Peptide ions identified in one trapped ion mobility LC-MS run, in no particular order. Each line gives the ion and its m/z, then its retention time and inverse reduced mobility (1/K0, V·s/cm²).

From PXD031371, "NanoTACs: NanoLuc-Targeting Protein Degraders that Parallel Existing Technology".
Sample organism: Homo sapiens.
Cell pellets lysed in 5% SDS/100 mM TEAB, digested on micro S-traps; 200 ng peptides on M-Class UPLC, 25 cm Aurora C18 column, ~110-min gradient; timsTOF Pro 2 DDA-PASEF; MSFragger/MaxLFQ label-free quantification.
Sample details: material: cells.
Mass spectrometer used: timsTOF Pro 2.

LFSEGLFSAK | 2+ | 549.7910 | 81.7 min | 0.875
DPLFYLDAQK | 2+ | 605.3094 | 85.4 min | 0.892
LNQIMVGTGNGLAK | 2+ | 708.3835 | 63.0 min | 0.972
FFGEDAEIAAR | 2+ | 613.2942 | 70.2 min | 0.887
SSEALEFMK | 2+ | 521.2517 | 62.7 min | 0.826
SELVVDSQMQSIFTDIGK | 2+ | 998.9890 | 103.5 min | 1.137
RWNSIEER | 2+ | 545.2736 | 36.5 min | 0.868
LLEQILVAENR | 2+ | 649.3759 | 82.8 min | 0.930
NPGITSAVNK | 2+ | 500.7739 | 37.8 min | 0.804
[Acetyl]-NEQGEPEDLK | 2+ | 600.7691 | 44.5 min | 0.892
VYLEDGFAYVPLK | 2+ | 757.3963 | 95.7 min | 1.026
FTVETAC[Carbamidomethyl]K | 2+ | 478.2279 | 40.4 min | 0.789
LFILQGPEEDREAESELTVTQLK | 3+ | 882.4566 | 95.3 min | 0.990
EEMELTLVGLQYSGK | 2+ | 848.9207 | 94.7 min | 1.082
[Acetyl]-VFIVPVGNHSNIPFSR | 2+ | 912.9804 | 93.6 min | 1.091
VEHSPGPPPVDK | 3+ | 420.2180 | 44.3 min | 0.776
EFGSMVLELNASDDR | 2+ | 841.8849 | 90.5 min | 1.054
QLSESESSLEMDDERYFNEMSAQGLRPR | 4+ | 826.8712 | 90.6 min | 1.017
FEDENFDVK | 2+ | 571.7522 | 57.2 min | 0.872
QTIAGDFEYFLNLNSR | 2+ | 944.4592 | 109.0 min | 1.111
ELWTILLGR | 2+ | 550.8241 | 104.1 min | 0.861
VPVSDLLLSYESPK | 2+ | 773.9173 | 92.8 min | 1.028
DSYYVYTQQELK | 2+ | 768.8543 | 69.8 min | 1.000
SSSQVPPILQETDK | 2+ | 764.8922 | 66.4 min | 0.977
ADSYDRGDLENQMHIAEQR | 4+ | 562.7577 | 61.0 min | 0.825
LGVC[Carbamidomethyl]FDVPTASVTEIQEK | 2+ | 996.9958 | 93.6 min | 1.140
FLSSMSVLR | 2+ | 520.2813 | 74.5 min | 0.833
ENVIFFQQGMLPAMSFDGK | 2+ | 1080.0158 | 108.1 min | 1.184
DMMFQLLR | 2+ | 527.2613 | 96.2 min | 0.843
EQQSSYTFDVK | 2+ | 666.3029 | 54.5 min | 0.945
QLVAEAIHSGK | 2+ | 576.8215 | 40.1 min | 0.909
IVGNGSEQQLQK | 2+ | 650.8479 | 36.8 min | 0.919
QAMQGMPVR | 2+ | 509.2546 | 42.6 min | 0.820
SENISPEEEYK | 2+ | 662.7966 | 45.0 min | 0.903
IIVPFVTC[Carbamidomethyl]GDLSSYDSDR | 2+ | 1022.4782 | 99.1 min | 1.155
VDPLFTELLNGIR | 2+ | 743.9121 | 109.8 min | 1.028